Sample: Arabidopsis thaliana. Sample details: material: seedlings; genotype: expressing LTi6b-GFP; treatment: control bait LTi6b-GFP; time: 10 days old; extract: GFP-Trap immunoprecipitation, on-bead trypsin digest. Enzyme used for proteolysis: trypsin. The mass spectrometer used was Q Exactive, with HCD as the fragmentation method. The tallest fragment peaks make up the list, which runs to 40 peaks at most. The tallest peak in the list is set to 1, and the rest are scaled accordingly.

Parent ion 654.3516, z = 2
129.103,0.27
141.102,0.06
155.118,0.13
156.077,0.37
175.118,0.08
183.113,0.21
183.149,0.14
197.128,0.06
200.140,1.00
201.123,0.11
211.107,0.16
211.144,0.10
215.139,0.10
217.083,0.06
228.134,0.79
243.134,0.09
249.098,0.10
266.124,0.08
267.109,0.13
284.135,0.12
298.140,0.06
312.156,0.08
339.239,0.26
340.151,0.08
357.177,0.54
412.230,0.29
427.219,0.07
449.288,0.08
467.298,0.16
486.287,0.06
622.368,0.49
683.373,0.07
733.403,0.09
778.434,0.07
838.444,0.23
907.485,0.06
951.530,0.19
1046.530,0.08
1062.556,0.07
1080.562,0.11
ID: NLELSEPIKQH [0.99]
PTMs: none
Calculated mass: 1306.6881 Da
Precursor error: +0.4 ppm
Matched intensity: 83%
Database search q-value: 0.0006
Measured neutral mass: 1306.689 Da
Specificity: one end was not made by the enzyme
Residues the ladder does not order: N1-L2, S5-E6, P7-I8
Ions assigned:
m/z 156.077: y1
m/z 183.113: int(LS-H2O)
m/z 183.149: int(PI-CO)
m/z 200.140: a2
m/z 201.123: int(LS)
m/z 211.107: b2-NH3
m/z 211.144: int(PI)
m/z 215.139: int(LE-CO)
m/z 217.083: int(SE)
m/z 228.134: b2
m/z 243.134: int(LE)
m/z 266.124: y2-H2O
m/z 267.109: y2-NH3
m/z 284.135: y2
m/z 339.239: int(PIK)
m/z 340.151: b3-NH3
m/z 357.177: b3
m/z 412.230: y3
m/z 427.219: int(LSEP)
m/z 467.298: int(PIKQ)
m/z 622.368: y5
m/z 733.403: y6-H2O
m/z 838.444: y7
m/z 951.530: y8
m/z 1062.556: y9-H2O
m/z 1080.562: y9